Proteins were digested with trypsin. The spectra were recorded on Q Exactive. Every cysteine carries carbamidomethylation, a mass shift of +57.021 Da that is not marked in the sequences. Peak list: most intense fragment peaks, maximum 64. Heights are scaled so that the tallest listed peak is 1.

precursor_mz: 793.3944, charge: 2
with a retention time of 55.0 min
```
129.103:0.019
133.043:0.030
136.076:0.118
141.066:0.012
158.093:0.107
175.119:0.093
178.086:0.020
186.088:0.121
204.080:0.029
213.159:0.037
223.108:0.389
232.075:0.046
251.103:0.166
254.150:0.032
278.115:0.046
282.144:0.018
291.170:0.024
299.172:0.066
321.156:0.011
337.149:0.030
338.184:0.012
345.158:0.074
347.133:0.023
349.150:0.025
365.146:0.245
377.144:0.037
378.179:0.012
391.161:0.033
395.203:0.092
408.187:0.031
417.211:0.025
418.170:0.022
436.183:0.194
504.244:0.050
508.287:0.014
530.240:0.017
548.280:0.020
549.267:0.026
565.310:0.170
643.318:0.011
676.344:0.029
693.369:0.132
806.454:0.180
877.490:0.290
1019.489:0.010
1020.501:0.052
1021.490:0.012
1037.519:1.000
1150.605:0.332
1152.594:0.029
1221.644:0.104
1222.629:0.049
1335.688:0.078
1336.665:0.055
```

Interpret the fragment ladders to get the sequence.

A precursor at m/z 793.3944 with charge 2+ means a neutral mass of 1584.774 Da.

y series, C-terminal end first, starting from the mass of water plus a proton (19.018):
y1 175.119: +156.101 = R
y2 338.184: +163.065 = Y
y3 395.203: +57.019 = G
y4 508.287: +113.084 = L/I
y5 565.310: +57.023 = G
y6 693.369: +128.059 = Q
y7 806.454: +113.085 = L/I
y8 877.490: +71.036 = A
y9 1037.519: +160.029 = C(+57.02)
y10 1150.605: +113.086 = L/I
y11 1221.644: +71.039 = A
y12 1335.688: +114.044 = N
Remaining mass between the last y ion and MH+: 250.09 = perhaps S + Y (order unknown)

b series, read from the N-terminus, beginning at a proton (1.007):
b2 251.103: +250.096 = perhaps S + Y (order unknown)
b3 365.146: +114.043 = N
b4 436.183: +71.037 = A
b5 549.267: +113.084 = L/I

Combined: <gap 250.096>NALCALQGLGYR. These steps give only the mass of each gap. Each L may be isoleucine.

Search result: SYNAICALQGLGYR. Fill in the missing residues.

SY accounts for the 250.096 gap (calc. 250.095).
The peptide's calculated mass is 1584.772 Da.

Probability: 0.99
Annotated peaks:
* 175.119 = y1
* 338.184 = y2
* 395.203 = y3
* 508.287 = y4
* 565.310 = y5
* 693.369 = y6
* 806.454 = y7
* 877.490 = y8
* 1037.519 = y9
* 1150.605 = y10
* 1221.644 = y11
* 1335.688 = y12
* 251.103 = b2
* 365.146 = b3
* 436.183 = b4
* 549.267 = b5
* 158.093 = y1-NH3
* 321.156 = y2-NH3
* 378.179 = y3-NH3
* 548.280 = y5-NH3
* 676.344 = y6-NH3
* 1020.501 = y9-NH3
* 347.133 = b3-H2O
* 418.170 = b4-H2O
* 223.108 = a2
* 337.149 = a3
* 408.187 = a4
* 186.088 = internal NA
* 204.080 = internal CA-CO
* 232.075 = internal CA
* 278.115 = internal YN
* 299.172 = internal NAI
* 345.158 = internal AIC
* 349.150 = internal YNA
* 133.043 = Imm-C(cam)
* 136.076 = Imm-Y